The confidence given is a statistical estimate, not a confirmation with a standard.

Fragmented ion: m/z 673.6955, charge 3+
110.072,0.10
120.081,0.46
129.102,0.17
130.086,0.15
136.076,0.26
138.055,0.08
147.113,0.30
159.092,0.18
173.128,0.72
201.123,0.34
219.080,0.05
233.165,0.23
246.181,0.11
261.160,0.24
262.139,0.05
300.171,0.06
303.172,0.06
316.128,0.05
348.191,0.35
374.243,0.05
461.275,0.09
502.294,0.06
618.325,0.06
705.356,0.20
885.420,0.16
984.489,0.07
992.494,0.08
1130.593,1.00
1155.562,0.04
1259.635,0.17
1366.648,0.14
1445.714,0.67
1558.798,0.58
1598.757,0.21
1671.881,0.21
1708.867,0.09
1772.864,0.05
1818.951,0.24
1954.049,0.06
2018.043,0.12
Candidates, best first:
- SIFLLWEPPRYDGGAAVK, 99%
PTMs: none; Molecular formula: C96H143N23O25; Calculated monoisotopic mass: 2018.0625 Da; Intensity explained: 80%; Backbone bonds with an ion: 9 of 17; Source protein: Titin isoform X1 (ttn.1, A0AC58GHJ4); Residues: 7877-7894; Organism: Danio rerio; Neutral mass: 2018.065 Da
Annotation:
m/z 120.081: imm F
m/z 129.102: y1-H2O
m/z 130.086: y1-NH3
m/z 136.076: imm Y
m/z 147.113: y1
m/z 159.092: imm W
m/z 173.128: a2
m/z 201.123: b2
m/z 233.165: int. IF-CO
m/z 246.181: y2
m/z 261.160: int. IF
m/z 300.171: int. LW
m/z 316.128: int. WE
m/z 348.191: b3
m/z 374.243: int. IFL
m/z 461.275: b4
m/z 502.294: y6
m/z 1130.593: y11
m/z 1259.635: y12
m/z 1445.714: y13
m/z 1558.798: y14
m/z 1671.881: y15
m/z 1818.951: y16

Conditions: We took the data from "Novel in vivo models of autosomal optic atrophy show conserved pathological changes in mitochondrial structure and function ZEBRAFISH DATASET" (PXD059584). The specimen is from Danio rerio. Experimental condition: material: larval heads. Digestion was done with trypsin. The measurements were made on Q Exactive. The peak lists were processed by MaxQuant, which moves fragments of known charge to their 1+ m/z.